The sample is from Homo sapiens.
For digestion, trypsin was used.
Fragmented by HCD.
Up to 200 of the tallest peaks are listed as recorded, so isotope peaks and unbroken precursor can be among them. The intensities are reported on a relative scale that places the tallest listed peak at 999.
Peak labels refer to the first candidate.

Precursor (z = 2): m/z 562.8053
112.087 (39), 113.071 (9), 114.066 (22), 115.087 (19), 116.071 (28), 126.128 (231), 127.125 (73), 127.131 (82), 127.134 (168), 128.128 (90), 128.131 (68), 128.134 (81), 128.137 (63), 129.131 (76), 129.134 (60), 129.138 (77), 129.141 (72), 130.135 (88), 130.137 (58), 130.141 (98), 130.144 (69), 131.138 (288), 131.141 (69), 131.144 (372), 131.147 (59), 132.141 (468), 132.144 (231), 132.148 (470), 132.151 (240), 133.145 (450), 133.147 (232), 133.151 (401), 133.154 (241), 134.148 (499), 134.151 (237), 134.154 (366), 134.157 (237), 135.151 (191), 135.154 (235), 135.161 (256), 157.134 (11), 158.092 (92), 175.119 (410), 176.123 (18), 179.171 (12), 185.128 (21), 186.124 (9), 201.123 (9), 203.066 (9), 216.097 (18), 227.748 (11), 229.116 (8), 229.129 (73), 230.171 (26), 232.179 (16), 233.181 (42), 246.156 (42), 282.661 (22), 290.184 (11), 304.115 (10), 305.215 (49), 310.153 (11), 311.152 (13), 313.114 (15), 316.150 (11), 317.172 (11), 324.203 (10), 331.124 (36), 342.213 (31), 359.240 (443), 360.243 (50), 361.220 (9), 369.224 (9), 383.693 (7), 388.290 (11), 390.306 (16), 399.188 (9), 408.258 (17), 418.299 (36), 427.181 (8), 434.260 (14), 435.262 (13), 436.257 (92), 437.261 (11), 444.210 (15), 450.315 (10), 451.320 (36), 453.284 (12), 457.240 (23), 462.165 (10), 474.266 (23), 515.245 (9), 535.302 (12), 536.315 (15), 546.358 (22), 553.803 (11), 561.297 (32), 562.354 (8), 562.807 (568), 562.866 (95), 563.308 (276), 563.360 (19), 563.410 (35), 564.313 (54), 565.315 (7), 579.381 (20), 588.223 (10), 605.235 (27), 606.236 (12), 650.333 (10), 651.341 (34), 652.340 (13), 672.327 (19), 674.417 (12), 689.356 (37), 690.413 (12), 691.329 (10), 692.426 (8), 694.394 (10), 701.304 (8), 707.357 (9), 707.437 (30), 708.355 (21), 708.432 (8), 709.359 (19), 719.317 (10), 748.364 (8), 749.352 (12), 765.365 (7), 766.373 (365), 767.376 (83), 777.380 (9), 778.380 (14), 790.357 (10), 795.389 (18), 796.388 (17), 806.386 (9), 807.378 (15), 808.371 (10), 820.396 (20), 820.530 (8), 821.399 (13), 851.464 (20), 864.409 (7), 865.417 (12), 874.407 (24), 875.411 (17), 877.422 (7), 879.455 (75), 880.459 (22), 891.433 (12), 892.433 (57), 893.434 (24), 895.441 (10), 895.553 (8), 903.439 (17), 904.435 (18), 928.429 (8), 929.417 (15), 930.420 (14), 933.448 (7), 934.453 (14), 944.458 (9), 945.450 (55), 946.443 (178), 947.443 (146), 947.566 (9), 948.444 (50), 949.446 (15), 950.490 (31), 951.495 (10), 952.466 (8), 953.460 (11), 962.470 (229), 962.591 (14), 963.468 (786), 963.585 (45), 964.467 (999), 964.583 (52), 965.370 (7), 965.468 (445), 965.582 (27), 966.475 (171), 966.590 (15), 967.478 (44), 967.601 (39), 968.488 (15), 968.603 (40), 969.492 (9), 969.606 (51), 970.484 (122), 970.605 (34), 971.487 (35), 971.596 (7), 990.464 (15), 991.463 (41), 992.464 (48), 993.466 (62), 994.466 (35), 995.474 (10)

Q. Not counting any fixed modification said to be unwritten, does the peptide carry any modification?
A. Yes, it carries a TMTpro tag on the N-terminus.

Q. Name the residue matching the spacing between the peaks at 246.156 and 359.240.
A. The gap amounts to 113.084; the matching residue is leucine or isoleucine (L/I) at residue mass 113.084.

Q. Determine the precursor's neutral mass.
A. Multiplying (m/z − 1.00728) by 2 gives a neutral mass of 1123.596 Da.

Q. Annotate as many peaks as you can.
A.
y1 +R	175.119
y2 +A	246.156
y3 +L	359.240
y4 +D	474.266
y6 +QS	689.356
b1 +[+304.2071]-M	436.257
b3 +QS	651.341
b4 +D	766.373
b5 +L	879.455
b6 +A	950.490
y1-NH3	158.092
y2-NH3	229.129
y3-NH3	342.213
y4-NH3	457.240
y6-NH3	672.327
b4-H2O	748.364
a1	408.258
a2	536.315
a5	851.464
precursor-H2O²⁺	553.803
precursor²⁺	562.807
internal QSD-H2O	313.114
internal SDL	316.150
internal QSD	331.124
internal QSDL	444.210
immonium R-NH3	112.087
whole tag	305.215
reporter	126.128
reporter	127.125
reporter	127.131
reporter	127.134
reporter	128.128
reporter	128.131
reporter	128.134
reporter	128.137
reporter	129.131
reporter	129.134
reporter	129.138
reporter	129.141
reporter	130.135
reporter	130.137
reporter	130.141
reporter	130.144
reporter	131.138
reporter	131.141
reporter	131.144
reporter	131.147
reporter	132.141
reporter	132.144
reporter	132.148
reporter	132.151
reporter	133.145
reporter	133.147
reporter	133.151
reporter	133.154
reporter	134.148
reporter	134.151
reporter	134.154
reporter	134.157
reporter	135.151
reporter	135.154
reporter	135.161
y1 13C	176.123
y3 13C	360.243
b1 13C	437.261
precursor²⁺ 13C	563.308
b3 13C	652.340
b4 13C	767.376
b5 13C	880.459
b6 13C	951.495

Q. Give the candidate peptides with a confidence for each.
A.
1. [+304.2071]-MQSDLAR: 95%

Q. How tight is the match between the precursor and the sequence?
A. Calculated m/z 562.8063 implies an error of -1.8 ppm.

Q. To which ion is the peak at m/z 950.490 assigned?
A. m/z 950.490 corresponds to b6, i.e. the first 6 residues (MQSDLA), charge 1+.

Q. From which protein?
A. Periplakin (PPL, O60437), residues 52 to 58.

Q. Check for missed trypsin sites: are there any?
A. No site was missed.